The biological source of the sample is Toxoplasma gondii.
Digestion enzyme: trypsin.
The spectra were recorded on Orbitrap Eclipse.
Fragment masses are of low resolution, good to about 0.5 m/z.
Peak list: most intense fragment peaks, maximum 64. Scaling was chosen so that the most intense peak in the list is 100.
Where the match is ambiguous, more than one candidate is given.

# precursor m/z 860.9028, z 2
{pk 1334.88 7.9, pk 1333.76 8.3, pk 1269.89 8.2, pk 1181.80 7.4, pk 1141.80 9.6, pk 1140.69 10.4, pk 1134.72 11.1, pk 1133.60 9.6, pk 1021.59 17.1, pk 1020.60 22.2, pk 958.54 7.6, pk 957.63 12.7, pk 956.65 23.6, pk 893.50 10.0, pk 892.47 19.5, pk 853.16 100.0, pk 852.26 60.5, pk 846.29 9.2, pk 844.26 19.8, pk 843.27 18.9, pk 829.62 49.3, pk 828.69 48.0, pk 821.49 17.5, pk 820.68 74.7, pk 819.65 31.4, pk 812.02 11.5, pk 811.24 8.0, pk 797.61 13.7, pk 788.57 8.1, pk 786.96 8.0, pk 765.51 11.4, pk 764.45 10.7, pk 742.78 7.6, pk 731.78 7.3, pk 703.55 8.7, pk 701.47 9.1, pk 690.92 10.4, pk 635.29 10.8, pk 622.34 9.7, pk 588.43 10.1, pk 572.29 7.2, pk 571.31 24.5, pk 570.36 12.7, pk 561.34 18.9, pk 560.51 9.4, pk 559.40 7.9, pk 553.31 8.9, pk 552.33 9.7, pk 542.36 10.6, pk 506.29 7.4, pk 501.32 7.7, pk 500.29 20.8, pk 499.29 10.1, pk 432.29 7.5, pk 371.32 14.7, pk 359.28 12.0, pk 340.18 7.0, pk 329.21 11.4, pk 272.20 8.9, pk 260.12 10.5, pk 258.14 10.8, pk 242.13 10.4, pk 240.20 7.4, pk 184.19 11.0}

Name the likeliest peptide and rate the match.
QMQEALKQEEM(ox)SPR, 99%

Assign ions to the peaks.
272.20 y2+
359.28 y3+
506.29 y4+
635.29 y5+
764.45 y6+
892.47 y7+
1020.60 y8+
1133.60 y9+
1333.76 y11+
731.78 y12++
260.12 b2+
588.43 b5+
701.47 b6+
829.62 b7+
957.63 b8+
242.13 b2-H2O+
371.32 b3-NH3+
499.29 b4-H2O+
500.29 b4-NH3+
570.36 b5-H2O+
571.31 b5-NH3+
852.26 p-H2O++
501.32 b4-NH3+ isotope
572.29 b5-NH3+ isotope
893.50 y7+ isotope
958.54 b8+ isotope
1021.59 y8+ isotope
1334.88 y11+ isotope